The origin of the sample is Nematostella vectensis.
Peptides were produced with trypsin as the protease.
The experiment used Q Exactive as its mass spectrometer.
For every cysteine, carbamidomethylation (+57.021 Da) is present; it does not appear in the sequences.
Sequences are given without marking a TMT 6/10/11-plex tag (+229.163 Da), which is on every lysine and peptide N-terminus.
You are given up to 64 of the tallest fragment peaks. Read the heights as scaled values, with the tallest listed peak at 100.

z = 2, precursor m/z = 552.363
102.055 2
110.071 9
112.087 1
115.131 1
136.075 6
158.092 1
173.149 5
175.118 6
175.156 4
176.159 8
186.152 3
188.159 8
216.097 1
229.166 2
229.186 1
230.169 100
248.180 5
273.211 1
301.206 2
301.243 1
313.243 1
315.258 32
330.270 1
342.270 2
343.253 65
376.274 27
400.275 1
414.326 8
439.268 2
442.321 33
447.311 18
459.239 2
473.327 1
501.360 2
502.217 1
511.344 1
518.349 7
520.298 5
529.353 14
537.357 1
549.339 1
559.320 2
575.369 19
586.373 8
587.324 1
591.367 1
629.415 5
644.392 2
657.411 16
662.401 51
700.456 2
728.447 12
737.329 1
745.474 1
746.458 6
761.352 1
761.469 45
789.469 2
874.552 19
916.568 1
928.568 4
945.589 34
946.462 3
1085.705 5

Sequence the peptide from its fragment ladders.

Taking the precursor at m/z 552.363 with its charge of 2+, we get a neutral mass of 1102.711 Da.

Start at 19.018 (water plus a proton) and follow the y series from the C-terminus:
y1 376.274: +357.256 = K(+229.16)
y2 447.311: +71.037 = A
y3 518.349: +71.038 = A
y4 575.369: +57.020 = G
y5 662.401: +87.032 = S
y6 761.469: +99.068 = V
Spacing between the final y ion and MH+: 342.25 = L/I with the terminal +229.16

Here is the b series, read from the N-terminus and starting from a proton (1.007):
b1 343.253: +342.246 = L/I with the terminal +229.16
b2 442.321: +99.068 = V
b3 529.353: +87.032 = S
b4 586.373: +57.020 = G
b5 657.411: +71.038 = A
b6 728.447: +71.036 = A
Remaining mass between the last b ion and MH+ - H2O: 357.26 = K(+229.16)

Assigned peptide LVSGAAK, theoretical mass 1102.712 Da. These steps cannot tell L from I.

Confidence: 99%
Matched peaks:
mz,ion
376.27,y1
447.31,y2
518.35,y3
575.37,y4
662.40,y5
761.47,y6
343.25,b1
442.32,b2
529.35,b3
586.37,b4
657.41,b5
728.45,b6
644.39,y5-H2O
511.34,b3-H2O
315.26,a1
414.33,a2
501.36,a3
629.42,a5
700.46,a6
216.10,int(SGA)
230.17,whole tag